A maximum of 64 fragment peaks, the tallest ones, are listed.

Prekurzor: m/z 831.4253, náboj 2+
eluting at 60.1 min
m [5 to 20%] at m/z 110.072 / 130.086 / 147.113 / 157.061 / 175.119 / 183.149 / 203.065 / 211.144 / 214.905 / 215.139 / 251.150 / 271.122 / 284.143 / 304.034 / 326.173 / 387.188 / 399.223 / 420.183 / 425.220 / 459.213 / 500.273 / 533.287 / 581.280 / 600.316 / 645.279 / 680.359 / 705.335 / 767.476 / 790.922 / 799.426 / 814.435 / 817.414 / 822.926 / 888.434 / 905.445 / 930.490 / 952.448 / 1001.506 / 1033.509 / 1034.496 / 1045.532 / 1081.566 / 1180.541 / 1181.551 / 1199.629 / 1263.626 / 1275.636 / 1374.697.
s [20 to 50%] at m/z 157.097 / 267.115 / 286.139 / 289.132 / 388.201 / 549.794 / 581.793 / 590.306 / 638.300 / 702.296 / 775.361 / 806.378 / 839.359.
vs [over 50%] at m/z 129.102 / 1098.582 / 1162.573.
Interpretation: GVELTPLLHGGEHM(ox)R (secure)
Error: +0.3 ppm; Share of listed intensity explained: 55%; Protein match: cysteine desulfurase (nifS, A0AAI8QG93); Stretches of unproven order: G1-V2, P6-L7, G11-E12, H13-M14
Assigned peaks: 1098.58 [y10-64], 1162.57 [y10], 129.10 [a2], 286.14 [b3], 157.10 [b2], 775.36 [y7-64], 581.79 [y10^2], 839.36 [y7], 549.79 [y10-64^2], 638.30 [y6-64], 702.30 [y6], 500.27 [b5], 1199.63 [y11-64], 799.43 [p-64^2], 175.12 [y1], 399.22 [b4], 420.18 [y7^2], 1263.63 [y11], 110.07 [immonium H], 645.28 [y5], 459.21 [y3], 952.45 [y8], 581.28 [y5-64]

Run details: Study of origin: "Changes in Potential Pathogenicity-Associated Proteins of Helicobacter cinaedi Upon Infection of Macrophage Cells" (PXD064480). Sampled organism(s): Helicobacter cinaedi CCUG 18818 = ATCC BAA-847. Sample details: strain: ATCC BAA-847. Digestion was done with trypsin. The mass spectrometer used for acquisition was Q Exactive HF.